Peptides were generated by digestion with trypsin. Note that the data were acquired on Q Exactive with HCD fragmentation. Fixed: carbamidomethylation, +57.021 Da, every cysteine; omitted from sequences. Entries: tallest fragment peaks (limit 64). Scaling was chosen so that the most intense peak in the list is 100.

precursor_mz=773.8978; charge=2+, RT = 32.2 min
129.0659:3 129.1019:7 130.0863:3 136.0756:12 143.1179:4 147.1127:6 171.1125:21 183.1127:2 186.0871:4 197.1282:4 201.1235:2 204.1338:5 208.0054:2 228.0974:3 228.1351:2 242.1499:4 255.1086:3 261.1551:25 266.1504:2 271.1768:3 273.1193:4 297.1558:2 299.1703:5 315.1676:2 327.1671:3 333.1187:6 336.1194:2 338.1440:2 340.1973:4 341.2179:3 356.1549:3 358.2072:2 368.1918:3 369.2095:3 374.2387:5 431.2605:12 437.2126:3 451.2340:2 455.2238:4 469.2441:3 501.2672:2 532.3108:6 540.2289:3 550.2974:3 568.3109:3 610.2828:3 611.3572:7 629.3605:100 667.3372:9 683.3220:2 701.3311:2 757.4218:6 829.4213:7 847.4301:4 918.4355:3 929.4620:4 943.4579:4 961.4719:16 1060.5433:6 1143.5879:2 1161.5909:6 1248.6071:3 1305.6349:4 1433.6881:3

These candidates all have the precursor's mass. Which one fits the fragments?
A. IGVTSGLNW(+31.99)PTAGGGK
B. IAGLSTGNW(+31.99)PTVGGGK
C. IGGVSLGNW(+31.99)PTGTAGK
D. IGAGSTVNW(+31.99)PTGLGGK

Option D, IGAGSTVNW(+31.99)PTGLGGK.

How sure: 0.90
Assigned peaks: int(GA) = 129.0659, y1-H2O+ = 129.1019, y1-NH3+ = 130.0863, a2+ = 143.1179, y1+ = 147.1127, b2+ = 171.1125, int(TV-H2O) = 183.1127, int(GAG) = 186.0871, int(TV) = 201.1235, y2+ = 204.1338, int(GLG) = 228.1351, b3+ = 242.1499, y3+ = 261.1551, a4+ = 271.1768, int(GAGS) = 273.1193, int(TVN-H2O) = 297.1558, b4+ = 299.1703, int(TVN) = 315.1676, int(NW(+31.99)) = 333.1187, b5-H2O+ = 368.1918, int(PTGL) = 369.2095, y4+ = 374.2387, y5+ = 431.2605, b6-H2O+ = 469.2441, y6+ = 532.3108, b7-H2O+ = 568.3109, y7+ = 629.3605, y8-H2O+ = 829.4213, y8+ = 847.4301, b9+ = 918.4355, y9-H2O+ = 943.4579, y9+ = 961.4719, y10+ = 1060.5433, y11+ = 1161.5909, y13+ = 1305.6349, y15+ = 1433.6881